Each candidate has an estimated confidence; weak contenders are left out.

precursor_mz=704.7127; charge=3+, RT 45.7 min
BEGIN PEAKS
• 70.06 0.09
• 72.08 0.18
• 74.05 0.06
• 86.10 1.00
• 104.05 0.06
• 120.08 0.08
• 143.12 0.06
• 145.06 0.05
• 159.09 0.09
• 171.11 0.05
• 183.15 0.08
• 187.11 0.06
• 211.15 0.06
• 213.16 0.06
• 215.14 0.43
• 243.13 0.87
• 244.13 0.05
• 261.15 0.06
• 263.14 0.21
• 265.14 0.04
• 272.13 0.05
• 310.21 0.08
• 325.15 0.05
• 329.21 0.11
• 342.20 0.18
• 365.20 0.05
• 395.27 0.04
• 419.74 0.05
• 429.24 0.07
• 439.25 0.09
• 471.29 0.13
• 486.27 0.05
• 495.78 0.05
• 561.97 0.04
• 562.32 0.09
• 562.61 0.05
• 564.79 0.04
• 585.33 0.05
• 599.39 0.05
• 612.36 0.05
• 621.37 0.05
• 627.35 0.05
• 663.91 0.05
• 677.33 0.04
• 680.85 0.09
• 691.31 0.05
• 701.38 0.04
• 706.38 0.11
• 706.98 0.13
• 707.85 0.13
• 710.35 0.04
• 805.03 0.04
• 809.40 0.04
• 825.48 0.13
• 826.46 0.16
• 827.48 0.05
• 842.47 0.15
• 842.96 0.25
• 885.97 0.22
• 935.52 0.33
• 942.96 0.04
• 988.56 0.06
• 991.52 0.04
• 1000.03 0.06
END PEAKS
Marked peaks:
261.15 → y2 +NK
471.29 → y4 +PI
599.39 → y5 +K
825.48 → y7 +PE
680.85 → y11^2
842.47 → y14^2 +PLL
885.97 → y15^2 +S
935.52 → y16^2 +V
1000.03 → y17^2 +E
243.13 → b2 +IE
342.20 → b3 +V
429.24 → b4 +S
244.13 → y2-NH3
486.27 → y8-NH3^2
991.52 → y17-NH3^2
621.37 → b6-H2O
215.14 → a2
187.11 → int(VS)
439.25 → int(PLLD)
70.06 → immonium P
72.08 → immonium V
86.10 → immonium L/I
159.09 → immonium W
842.96 → y14^2 isotope
Assignment: IEVSPLLDAWYPEKPINK
Conf.: firm
Calculated mass: 2111.1303 Da | Bonds covered: 9 of 17 | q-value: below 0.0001 | From protein: DUF469 domain-containing protein (PP_2099, Q88L36) | Protein positions: 95-112 | Species: Pseudomonas putida

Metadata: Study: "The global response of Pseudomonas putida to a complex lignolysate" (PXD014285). This sample is of Pseudomonas putida KT2440 origin. Experimental condition: strain: KT2440; material: cell pellet; time: 10 hours. The digestion used trypsin. MS/MS acquired on 6550 iFunnel Q-TOF LC/MS.